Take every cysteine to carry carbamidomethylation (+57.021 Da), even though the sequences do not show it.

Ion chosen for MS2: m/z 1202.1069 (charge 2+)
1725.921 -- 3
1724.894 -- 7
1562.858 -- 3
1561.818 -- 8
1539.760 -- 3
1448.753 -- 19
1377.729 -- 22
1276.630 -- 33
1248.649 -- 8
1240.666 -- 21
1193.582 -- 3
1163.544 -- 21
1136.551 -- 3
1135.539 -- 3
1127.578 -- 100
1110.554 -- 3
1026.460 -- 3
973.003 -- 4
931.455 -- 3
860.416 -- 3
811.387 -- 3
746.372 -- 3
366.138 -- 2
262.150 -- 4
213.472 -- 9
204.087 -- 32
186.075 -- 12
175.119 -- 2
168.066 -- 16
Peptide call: TNKDGYYLAHIPVANQNLESR
ID confidence: 99%
Elemental formula: C105H163N31O34 | Calculated monoisotopic mass: 2402.1979 Da | Cleavages seen: 12 of 20 | Order taken from the database: T1-D4, G5-Y6, P12-V13, Q16-E19
What each peak is:
1725.921 -- 3 "unassigned"
1724.894 -- 7 "y15"
1562.858 -- 3 "unassigned"
1561.818 -- 8 "y14"
1539.760 -- 3 "unassigned"
1448.753 -- 19 "y13"
1377.729 -- 22 "y12"
1276.630 -- 33 "b11"
1248.649 -- 8 "unassigned"
1240.666 -- 21 "y11"
1193.582 -- 3 "precursor-NH3^2"
1163.544 -- 21 "b10"
1136.551 -- 3 "unassigned"
1135.539 -- 3 "unassigned"
1127.578 -- 100 "y10"
1110.554 -- 3 "y10-NH3"
1026.460 -- 3 "unassigned"
973.003 -- 4 "y17^2"
931.455 -- 3 "y8"
860.416 -- 3 "y7"
811.387 -- 3 "unassigned"
746.372 -- 3 "y6"
366.138 -- 2 "unassigned"
262.150 -- 4 "y2"
213.472 -- 9 "unassigned"
204.087 -- 32 "unassigned"
186.075 -- 12 "unassigned"
175.119 -- 2 "y1"
168.066 -- 16 "unassigned"

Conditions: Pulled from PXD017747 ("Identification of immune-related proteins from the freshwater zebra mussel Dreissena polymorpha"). Taxon: Dreissena polymorpha. Peptides were generated by digestion with trypsin. Instrument | Q Exactive HF.